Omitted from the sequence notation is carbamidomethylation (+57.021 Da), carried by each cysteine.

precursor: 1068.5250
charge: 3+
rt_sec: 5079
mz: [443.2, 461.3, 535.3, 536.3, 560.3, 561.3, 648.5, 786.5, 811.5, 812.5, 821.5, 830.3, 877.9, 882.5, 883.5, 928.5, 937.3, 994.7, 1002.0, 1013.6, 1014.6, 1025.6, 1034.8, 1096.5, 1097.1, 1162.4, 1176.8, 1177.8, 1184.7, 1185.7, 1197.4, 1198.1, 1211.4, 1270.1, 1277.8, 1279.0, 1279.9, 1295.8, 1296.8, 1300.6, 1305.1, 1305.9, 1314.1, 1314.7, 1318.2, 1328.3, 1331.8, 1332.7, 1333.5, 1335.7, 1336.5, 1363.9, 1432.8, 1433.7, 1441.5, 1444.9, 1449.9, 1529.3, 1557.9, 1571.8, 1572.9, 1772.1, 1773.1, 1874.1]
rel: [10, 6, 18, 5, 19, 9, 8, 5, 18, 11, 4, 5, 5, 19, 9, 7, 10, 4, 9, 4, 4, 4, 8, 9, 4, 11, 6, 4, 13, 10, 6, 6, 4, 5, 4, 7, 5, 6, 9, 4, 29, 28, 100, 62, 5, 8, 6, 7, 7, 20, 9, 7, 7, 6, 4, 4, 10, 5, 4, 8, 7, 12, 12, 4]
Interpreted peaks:
- b4-H2O+, 461.3
- y4+, 535.3
- y4+ isotope, 536.3
- b5-H2O+, 560.3
- b5-H2O+ isotope, 561.3
- y5+, 648.5
- b14++, 786.5
- y6+, 811.5
- y6+ isotope, 812.5
- y7+, 882.5
- y7+ isotope, 883.5
- b17++ or y16++, 937.3
- b18-H2O++ or b18-NH3++, 1002.0
- y8+, 1013.6
- y18-H2O++, 1025.6
- y18++, 1034.8
- b20++, 1096.5
- y10+, 1184.7
- y10+ isotope, 1185.7
- b22++, 1197.4
- y23-NH3++ or y23-H2O++, 1305.1
- y23++, 1314.1
- y11-NH3+, 1314.7
- y12+, 1432.8
- y12+ isotope, 1433.7
- b27++, 1529.3
- b14+, 1571.8
- b14+ isotope, 1572.9
- b16+, 1772.1
- b16+ isotope, 1773.1
Assignment: [+27.9949]-YLSSVPSNFIGHLQSLTFNGMAYIDLCK
ID confidence: unlikely
Other possibilities: YLS[+27.9949]SVPSNFIGHLQSLTFNGMAYIDLCK (unlikely); YLSS[+27.9949]VPSNFIGHLQSLTFNGMAYIDLCK (unlikely)
Positional isomers that this scan does not fully resolve.
Precursor neutral mass: 3202.553 Da

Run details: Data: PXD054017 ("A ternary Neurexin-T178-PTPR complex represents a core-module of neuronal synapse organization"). The study covers Mus musculus and Rattus norvegicus. Recorded for this sample: material: brain membrane fraction; treatment: affinity purification with anti-NRX1-3; method: Orbitrap Elite, CID top10. Protein cleavage by trypsin. The method of fragmentation was CID. Fragment m/z values are accurate only to about 0.5.